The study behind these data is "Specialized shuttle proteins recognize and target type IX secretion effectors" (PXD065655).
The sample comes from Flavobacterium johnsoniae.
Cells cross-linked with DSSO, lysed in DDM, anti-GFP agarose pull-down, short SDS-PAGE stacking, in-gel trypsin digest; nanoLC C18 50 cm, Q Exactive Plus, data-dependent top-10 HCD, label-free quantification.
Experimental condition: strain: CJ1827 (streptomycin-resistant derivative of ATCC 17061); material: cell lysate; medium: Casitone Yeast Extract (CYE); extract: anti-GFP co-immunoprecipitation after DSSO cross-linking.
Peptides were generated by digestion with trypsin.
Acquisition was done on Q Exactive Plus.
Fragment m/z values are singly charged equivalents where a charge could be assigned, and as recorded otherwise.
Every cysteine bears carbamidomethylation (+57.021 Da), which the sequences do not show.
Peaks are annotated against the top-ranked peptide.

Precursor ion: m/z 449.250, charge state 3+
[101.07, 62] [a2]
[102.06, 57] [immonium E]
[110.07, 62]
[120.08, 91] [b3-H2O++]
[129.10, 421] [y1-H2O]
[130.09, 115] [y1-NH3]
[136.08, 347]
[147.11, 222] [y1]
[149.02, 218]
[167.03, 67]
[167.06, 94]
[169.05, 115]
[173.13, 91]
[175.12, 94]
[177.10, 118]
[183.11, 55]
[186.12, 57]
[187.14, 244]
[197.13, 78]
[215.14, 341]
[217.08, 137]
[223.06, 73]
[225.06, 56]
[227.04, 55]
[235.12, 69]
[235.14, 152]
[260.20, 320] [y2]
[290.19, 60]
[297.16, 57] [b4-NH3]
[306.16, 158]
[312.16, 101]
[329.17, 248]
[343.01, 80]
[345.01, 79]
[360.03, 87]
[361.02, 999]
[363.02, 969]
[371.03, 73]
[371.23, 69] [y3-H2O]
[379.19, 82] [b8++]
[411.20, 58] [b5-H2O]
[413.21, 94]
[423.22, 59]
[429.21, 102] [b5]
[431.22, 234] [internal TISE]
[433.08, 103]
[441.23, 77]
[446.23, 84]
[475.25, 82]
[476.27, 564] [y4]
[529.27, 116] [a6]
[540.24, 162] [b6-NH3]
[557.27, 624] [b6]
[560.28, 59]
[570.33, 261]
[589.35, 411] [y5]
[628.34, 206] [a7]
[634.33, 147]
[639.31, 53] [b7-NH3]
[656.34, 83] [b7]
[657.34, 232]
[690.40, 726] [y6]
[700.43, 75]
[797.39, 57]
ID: AGKGDQVTISEIK (confidence 0.99)
PTMs: none
Calculated monoisotopic mass: 1344.7249 Da
Matched intensity: 42%
Bond coverage: 7 of 12
Neutral mass: 1344.728 Da